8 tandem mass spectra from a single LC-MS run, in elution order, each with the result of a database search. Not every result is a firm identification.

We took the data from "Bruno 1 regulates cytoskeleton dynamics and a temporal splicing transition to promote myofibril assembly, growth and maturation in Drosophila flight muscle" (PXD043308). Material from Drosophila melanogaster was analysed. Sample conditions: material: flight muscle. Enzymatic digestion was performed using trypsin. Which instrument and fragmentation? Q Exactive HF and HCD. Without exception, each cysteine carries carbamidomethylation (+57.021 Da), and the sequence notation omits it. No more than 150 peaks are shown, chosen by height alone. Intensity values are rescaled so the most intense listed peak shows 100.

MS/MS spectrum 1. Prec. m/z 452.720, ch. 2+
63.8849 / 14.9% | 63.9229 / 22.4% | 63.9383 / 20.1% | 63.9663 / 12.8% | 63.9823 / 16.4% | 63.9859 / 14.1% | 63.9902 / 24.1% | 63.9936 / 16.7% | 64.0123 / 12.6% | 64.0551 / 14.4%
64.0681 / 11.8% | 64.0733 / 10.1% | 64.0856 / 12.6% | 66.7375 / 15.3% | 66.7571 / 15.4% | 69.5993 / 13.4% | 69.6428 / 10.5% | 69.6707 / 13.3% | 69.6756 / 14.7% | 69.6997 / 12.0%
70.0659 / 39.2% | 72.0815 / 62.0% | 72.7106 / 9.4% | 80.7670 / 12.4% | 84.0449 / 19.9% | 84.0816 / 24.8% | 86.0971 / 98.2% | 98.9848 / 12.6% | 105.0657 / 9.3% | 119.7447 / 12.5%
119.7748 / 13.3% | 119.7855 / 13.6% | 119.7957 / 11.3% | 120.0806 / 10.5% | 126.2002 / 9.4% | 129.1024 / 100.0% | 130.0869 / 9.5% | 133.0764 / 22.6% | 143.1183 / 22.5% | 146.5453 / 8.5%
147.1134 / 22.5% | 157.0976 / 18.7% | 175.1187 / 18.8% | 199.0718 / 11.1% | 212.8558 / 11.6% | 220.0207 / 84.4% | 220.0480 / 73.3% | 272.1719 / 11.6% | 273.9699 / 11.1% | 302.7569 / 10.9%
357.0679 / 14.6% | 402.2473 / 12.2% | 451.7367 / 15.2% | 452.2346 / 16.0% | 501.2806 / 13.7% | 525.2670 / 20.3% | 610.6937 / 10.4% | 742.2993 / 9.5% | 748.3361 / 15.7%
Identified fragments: [(175.1187, "y1"), (272.1719, "y2"), (501.2806, "y4"), (748.3361, "y6"), (157.0976, "b2"), (129.1024, "a2"), (70.0659, "imm(P)"), (72.0815, "imm(V)"), (84.0449, "imm(Q-NH3)")]
Rank 1: GVSCTQPR (tentative)

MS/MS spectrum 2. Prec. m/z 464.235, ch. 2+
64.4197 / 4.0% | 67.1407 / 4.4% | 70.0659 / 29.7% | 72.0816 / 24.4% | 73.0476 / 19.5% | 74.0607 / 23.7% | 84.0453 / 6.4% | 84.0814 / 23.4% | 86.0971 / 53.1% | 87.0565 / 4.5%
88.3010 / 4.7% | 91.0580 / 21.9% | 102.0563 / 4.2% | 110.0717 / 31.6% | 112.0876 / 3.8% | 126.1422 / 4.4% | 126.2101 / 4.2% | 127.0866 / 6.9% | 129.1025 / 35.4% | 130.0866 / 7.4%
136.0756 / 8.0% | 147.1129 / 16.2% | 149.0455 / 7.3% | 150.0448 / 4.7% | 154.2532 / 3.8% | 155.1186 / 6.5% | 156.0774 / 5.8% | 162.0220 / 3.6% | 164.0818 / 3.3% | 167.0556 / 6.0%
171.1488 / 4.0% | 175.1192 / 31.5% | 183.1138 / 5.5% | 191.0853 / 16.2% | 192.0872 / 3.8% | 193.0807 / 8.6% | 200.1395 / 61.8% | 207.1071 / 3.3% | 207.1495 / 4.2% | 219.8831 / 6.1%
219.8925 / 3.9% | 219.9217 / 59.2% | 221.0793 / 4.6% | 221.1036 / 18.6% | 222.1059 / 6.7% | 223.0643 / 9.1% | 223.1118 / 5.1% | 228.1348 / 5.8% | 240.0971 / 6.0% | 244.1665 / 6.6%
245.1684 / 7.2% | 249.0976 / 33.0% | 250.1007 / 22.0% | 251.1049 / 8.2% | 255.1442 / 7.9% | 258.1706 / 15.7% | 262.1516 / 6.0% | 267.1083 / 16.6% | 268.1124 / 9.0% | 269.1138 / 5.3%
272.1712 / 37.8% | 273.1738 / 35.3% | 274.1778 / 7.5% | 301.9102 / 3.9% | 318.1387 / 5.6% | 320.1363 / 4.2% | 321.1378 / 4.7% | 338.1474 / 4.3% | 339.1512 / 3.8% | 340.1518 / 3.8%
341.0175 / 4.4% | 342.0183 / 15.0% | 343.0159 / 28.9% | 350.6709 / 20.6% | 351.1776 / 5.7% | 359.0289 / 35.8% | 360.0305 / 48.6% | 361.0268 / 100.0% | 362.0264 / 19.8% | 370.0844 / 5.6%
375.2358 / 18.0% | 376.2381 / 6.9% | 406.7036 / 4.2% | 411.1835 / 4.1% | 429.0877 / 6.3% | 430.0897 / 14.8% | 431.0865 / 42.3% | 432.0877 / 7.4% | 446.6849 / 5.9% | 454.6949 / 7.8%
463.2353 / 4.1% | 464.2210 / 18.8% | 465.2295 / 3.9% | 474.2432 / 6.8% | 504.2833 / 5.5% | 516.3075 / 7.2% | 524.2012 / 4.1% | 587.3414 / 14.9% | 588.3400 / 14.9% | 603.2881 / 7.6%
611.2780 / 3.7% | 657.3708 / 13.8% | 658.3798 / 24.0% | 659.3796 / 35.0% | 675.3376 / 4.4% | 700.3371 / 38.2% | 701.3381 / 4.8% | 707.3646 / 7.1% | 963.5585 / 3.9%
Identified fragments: [(175.1192, "y1"), (474.2432, "y4"), (603.2881, "y5"), (700.3371, "y6"), (350.6709, "y6 2+"), (228.1348, "b2"), (87.0565, "a1"), (200.1395, "a2"), (70.0659, "imm(P)"), (84.0453, "imm(E-H2O)"), (86.0971, "imm(L/I)"), (102.0563, "imm(E)"), (112.0876, "imm(R-NH3)"), (701.3381, "y6 13C")]
Rank 1: NIPENNAR (tentative)

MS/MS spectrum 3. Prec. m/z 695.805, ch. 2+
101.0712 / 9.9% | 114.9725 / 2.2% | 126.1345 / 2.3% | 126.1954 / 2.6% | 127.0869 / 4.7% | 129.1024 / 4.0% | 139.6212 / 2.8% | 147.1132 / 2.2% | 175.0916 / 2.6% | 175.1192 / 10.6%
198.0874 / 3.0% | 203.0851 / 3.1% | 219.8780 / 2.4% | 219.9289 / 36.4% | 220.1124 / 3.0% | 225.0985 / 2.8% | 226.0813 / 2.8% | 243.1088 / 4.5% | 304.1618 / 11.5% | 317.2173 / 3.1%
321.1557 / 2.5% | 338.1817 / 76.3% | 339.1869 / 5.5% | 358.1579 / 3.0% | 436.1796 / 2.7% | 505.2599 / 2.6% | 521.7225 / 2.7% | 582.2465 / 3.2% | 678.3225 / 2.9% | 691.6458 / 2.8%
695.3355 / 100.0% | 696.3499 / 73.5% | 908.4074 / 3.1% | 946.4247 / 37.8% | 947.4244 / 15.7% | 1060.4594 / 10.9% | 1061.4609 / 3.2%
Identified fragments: [(175.1192, "y1"), (304.1618, "y2"), (946.4247, "y8"), (1060.4594, "y9"), (203.0851, "b2"), (175.0916, "a2"), (101.0712, "imm(Q)"), (947.4244, "y8 13C"), (1061.4609, "y9 13C")]
Rank 1: AMQNPNTTNDER (fairly confident)

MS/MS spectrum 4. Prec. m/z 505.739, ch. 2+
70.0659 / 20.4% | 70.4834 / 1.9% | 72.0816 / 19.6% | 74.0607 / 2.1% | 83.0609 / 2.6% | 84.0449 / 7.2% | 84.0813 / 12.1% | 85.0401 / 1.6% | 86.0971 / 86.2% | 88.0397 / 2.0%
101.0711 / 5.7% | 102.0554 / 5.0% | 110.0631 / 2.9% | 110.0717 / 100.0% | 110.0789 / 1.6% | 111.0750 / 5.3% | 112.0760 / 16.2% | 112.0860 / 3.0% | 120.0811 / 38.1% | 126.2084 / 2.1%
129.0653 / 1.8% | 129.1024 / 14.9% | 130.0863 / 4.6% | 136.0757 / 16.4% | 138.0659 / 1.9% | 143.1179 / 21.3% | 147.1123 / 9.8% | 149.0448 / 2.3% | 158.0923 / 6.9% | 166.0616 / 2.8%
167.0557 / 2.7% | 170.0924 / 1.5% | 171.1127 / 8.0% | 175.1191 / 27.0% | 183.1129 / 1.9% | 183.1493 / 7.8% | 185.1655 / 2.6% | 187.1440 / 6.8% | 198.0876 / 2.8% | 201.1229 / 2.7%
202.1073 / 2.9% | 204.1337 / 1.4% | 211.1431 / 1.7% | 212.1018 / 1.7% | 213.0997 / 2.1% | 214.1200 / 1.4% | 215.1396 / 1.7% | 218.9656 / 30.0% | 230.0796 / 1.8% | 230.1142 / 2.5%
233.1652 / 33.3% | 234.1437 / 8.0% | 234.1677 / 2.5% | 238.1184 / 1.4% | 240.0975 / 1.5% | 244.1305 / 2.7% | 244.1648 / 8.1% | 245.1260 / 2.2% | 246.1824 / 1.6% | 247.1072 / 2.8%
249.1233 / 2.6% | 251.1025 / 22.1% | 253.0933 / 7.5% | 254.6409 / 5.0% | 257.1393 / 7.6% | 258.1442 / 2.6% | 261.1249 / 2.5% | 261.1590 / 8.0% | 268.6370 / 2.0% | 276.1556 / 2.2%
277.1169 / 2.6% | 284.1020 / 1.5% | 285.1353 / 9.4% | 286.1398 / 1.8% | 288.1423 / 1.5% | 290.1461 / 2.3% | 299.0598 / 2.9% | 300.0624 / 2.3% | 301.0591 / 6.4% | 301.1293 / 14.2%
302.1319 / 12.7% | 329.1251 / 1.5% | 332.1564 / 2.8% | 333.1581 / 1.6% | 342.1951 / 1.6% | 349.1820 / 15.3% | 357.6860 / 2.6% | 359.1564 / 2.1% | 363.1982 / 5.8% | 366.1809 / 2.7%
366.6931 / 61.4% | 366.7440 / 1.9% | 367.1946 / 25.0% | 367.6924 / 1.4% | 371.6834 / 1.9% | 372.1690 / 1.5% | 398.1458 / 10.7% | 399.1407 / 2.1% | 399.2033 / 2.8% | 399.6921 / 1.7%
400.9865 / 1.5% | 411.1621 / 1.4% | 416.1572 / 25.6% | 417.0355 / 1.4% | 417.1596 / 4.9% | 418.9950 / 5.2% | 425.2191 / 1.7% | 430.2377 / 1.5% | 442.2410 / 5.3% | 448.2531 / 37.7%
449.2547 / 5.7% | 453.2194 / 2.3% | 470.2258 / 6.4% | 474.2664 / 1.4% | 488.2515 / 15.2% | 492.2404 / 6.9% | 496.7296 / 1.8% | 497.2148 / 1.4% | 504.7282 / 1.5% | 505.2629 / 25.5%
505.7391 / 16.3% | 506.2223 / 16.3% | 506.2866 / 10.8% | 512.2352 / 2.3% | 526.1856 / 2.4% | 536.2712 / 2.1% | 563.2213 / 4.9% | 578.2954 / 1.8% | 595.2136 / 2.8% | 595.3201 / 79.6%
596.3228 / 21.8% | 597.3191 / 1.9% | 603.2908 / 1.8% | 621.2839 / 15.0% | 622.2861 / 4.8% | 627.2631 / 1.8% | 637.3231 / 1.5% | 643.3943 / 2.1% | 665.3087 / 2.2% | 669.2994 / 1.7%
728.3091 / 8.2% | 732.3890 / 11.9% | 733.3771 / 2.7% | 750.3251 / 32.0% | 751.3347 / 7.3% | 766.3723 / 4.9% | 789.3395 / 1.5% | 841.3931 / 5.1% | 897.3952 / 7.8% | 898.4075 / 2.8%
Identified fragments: [(175.1191, "y1"), (349.1820, "y3"), (448.2531, "y4"), (595.3201, "y5"), (732.3890, "y6"), (366.6931, "y6 2+"), (416.1572, "b3"), (563.2213, "b4"), (158.0923, "y1-NH3"), (245.1260, "y2-NH3"), (332.1564, "y3-NH3"), (430.2377, "y4-H2O"), (578.2954, "y5-NH3"), (357.6860, "y6-H2O 2+"), (398.1458, "b3-H2O"), (88.0397, "a1"), (251.1025, "a2"), (496.7296, "p-H2O 2+"), (505.7391, "p 2+"), (257.1393, "internal HF-CO"), (285.1353, "internal HF"), (301.1293, "internal YH"), (72.0816, "imm(V)"), (110.0717, "imm(H)"), (112.0860, "imm(R-NH3)"), (120.0811, "imm(F)"), (136.0757, "imm(Y)"), (111.0750, "imm(H) 13C"), (258.1442, "internal HF-CO 13C"), (286.1398, "internal HF 13C"), (367.1946, "y6 2+ 13C"), (367.6924, "y6 2+ 13C2"), (417.1596, "b3 13C"), (449.2547, "y4 13C"), (596.3228, "y5 13C")]
Rank 1: DYHFVSSR (leaning)

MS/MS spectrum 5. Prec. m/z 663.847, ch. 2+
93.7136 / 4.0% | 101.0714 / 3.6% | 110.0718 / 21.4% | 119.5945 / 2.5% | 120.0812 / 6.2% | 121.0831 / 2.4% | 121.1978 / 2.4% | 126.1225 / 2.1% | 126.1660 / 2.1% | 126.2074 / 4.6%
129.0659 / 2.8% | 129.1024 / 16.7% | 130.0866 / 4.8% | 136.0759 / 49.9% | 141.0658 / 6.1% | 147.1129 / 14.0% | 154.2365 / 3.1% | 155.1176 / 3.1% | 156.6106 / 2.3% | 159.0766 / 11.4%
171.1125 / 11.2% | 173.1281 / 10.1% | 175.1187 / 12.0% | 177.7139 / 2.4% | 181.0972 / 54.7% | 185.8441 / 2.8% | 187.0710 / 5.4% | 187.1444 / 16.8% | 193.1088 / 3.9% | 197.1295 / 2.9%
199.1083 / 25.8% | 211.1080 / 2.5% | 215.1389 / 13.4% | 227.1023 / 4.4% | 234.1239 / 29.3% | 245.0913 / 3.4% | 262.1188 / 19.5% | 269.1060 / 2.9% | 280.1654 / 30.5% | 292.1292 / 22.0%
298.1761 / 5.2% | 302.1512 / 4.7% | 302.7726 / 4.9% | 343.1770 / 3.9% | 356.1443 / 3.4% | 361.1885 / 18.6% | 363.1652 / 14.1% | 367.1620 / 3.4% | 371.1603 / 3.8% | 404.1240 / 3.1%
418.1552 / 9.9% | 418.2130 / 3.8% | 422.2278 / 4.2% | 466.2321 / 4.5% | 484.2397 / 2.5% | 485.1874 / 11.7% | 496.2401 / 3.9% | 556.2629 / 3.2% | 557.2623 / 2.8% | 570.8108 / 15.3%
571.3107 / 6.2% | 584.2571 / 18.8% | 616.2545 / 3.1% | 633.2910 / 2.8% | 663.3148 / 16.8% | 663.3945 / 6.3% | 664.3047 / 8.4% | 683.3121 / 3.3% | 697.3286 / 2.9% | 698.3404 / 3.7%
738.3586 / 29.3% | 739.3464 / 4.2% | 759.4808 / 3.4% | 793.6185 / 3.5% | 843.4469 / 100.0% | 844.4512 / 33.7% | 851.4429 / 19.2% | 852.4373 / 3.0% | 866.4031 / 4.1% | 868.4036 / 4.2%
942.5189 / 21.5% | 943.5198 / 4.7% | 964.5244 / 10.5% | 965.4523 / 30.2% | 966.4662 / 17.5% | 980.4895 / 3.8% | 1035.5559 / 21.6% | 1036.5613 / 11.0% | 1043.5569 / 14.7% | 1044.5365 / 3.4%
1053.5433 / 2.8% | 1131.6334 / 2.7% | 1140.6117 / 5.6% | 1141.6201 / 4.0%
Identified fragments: [(147.1129, "y1"), (843.4469, "y7"), (422.2278, "y7 2+"), (942.5189, "y8"), (1043.5569, "y9"), (1140.6117, "y10"), (570.8108, "y10 2+"), (187.0710, "b2"), (484.2397, "b5"), (129.1024, "y1-H2O"), (130.0866, "y1-NH3"), (367.1620, "b4-H2O"), (466.2321, "b5-H2O"), (159.0766, "a2"), (280.1654, "internal PTV-H2O"), (298.1761, "internal PTV"), (356.1443, "internal PEE"), (485.1874, "internal PEEE"), (584.2571, "internal PEEEV"), (571.3107, "y10 2+ 13C"), (844.4512, "y7 13C"), (943.5198, "y8 13C"), (1141.6201, "y10 13C")]
Rank 1: GEPTVPEEEVIK (leaning)
Likely also present: NFVPGSEVYGEK, 2+, precursor 663.32. Ions: b2 262.1188, b3 361.1885, y4 496.2401, y8 868.4036, y9 965.4523

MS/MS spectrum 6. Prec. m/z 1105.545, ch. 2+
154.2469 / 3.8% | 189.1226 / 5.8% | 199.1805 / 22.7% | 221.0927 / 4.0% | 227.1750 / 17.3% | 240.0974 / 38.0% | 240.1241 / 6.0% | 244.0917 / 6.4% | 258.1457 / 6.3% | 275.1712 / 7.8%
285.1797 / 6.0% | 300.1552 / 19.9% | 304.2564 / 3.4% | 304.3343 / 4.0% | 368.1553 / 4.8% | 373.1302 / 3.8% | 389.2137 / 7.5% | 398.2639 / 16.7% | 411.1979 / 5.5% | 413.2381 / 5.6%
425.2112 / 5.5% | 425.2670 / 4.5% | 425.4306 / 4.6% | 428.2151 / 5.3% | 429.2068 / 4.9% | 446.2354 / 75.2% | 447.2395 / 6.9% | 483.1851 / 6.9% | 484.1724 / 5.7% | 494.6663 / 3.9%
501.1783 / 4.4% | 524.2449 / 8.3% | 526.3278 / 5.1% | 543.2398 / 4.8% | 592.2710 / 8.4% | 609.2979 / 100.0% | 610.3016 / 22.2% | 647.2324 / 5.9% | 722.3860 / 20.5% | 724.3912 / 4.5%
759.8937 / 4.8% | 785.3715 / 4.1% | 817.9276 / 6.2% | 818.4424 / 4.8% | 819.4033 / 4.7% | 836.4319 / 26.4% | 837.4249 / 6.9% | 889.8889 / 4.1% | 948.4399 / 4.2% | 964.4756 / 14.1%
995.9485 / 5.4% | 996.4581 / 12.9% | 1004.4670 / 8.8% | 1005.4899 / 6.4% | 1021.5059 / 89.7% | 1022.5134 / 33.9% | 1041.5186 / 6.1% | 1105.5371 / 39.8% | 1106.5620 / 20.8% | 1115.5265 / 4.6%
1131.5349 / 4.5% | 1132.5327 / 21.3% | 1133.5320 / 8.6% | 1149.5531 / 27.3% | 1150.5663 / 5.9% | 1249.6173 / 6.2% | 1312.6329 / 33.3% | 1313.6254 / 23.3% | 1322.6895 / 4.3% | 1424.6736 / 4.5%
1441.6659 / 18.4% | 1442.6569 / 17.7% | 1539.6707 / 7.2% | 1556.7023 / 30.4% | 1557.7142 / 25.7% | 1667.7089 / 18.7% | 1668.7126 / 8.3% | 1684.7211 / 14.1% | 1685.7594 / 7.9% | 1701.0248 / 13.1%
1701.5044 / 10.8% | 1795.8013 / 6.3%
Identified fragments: no assignments
Rank 1: unidentified

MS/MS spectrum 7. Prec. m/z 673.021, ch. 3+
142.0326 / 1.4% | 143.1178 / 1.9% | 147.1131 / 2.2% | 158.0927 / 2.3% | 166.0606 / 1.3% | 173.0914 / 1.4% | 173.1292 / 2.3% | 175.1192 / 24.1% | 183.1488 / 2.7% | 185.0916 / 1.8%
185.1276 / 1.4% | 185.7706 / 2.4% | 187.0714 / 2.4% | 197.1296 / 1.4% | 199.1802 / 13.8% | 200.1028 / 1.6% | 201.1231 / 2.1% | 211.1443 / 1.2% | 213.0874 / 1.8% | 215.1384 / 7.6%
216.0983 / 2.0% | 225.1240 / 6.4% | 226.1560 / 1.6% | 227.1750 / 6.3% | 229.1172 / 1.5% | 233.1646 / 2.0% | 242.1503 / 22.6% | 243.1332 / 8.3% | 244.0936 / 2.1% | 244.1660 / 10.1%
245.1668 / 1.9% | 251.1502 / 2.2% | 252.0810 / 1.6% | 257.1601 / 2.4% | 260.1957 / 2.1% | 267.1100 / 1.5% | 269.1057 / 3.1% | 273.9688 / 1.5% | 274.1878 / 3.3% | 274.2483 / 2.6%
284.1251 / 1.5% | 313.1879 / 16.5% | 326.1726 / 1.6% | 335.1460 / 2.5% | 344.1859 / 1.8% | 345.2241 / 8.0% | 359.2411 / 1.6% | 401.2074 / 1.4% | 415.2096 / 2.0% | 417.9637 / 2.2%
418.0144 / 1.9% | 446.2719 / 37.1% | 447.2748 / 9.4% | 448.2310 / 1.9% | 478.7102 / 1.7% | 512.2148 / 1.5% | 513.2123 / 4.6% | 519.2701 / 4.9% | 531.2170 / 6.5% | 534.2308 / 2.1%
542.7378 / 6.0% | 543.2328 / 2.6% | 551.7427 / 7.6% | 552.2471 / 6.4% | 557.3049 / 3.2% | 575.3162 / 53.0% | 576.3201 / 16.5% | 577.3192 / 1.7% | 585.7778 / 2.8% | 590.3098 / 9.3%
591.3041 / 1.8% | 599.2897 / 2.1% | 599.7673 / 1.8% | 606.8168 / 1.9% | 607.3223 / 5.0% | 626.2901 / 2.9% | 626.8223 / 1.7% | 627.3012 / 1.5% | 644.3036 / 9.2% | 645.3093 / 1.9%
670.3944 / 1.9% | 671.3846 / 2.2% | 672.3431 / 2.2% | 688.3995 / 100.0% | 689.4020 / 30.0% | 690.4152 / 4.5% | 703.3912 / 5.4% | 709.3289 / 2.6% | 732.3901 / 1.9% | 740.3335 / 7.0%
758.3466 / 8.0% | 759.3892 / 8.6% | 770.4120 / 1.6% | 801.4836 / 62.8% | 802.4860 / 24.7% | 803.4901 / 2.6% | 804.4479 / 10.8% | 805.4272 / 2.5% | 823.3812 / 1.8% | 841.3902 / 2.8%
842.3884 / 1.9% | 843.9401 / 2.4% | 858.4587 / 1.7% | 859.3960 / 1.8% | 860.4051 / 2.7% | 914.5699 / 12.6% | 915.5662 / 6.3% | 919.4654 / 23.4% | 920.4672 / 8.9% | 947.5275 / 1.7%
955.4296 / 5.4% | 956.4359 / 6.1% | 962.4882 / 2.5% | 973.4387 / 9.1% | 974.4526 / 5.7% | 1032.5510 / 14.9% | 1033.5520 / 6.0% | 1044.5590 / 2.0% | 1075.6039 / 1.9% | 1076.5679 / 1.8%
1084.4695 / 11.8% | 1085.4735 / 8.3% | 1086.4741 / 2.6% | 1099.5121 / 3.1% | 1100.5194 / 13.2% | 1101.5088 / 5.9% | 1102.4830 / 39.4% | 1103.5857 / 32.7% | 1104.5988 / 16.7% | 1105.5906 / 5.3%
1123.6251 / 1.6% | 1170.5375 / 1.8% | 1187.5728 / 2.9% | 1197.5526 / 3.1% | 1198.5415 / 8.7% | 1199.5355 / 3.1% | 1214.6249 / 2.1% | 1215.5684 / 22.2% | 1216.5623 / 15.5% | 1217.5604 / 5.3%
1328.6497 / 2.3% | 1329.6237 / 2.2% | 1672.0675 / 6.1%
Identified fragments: [(175.1192, "y1"), (274.1878, "y2"), (345.2241, "y3"), (446.2719, "y4"), (575.3162, "y5"), (688.3995, "y6"), (801.4836, "y7"), (914.5699, "y8"), (531.2170, "b4"), (644.3036, "b5"), (758.3466, "b6"), (859.3960, "b7"), (973.4387, "b8"), (1102.4830, "b9"), (551.7427, "b9 2+"), (1215.5684, "b10"), (1328.6497, "b11"), (158.0927, "y1-NH3"), (257.1601, "y2-NH3"), (557.3049, "y5-H2O"), (670.3944, "y6-H2O"), (213.0874, "b2-H2O"), (513.2123, "b4-H2O"), (626.2901, "b5-H2O"), (740.3335, "b6-H2O"), (841.3902, "b7-H2O"), (955.4296, "b8-H2O"), (478.7102, "b8-NH3 2+"), (1084.4695, "b9-H2O"), (542.7378, "b9-H2O 2+"), (543.2328, "b9-NH3 2+"), (1197.5526, "b10-H2O"), (1198.5415, "b10-NH3"), (599.7673, "b10-NH3 2+"), (1187.5728, "a10"), (173.0914, "internal TA"), (199.1802, "internal LI-CO"), (215.1384, "internal EL-CO"), (216.0983, "internal NT"), (225.1240, "internal EL-H2O"), (227.1750, "internal LI"), (243.1332, "internal EL"), (244.0936, "internal NE"), (251.1502, "internal HL"), (447.2748, "y4 13C"), (552.2471, "b9 2+ 13C"), (576.3201, "y5 13C"), (577.3192, "y5 13C2"), (645.3093, "b5 13C"), (689.4020, "y6 13C"), (802.4860, "y7 13C"), (803.4901, "y7 13C2"), (842.3884, "b7-H2O 13C"), (860.4051, "b7 13C"), (915.5662, "y8 13C"), (956.4359, "b8-H2O 13C"), (1085.4735, "b9-H2O 13C"), (1086.4741, "b9-H2O 13C2"), (1199.5355, "b10-NH3 13C"), (1216.5623, "b10 13C"), (1217.5604, "b10 13C2")]
Rank 1: ETYHLNTNELILETAVR as its M+1 isotope (fairly confident)

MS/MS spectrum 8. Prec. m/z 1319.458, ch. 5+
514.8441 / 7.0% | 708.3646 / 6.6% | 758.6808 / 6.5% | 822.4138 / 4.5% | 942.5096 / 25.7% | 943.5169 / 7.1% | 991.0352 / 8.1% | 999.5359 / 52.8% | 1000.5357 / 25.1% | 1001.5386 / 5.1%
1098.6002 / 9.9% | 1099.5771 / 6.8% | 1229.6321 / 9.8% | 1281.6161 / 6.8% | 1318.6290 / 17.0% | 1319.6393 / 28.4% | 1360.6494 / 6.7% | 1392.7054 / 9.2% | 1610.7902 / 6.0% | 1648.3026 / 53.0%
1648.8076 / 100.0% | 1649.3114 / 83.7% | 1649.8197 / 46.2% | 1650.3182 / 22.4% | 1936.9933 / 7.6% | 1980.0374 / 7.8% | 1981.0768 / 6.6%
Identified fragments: no assignments
Rank 1: unassigned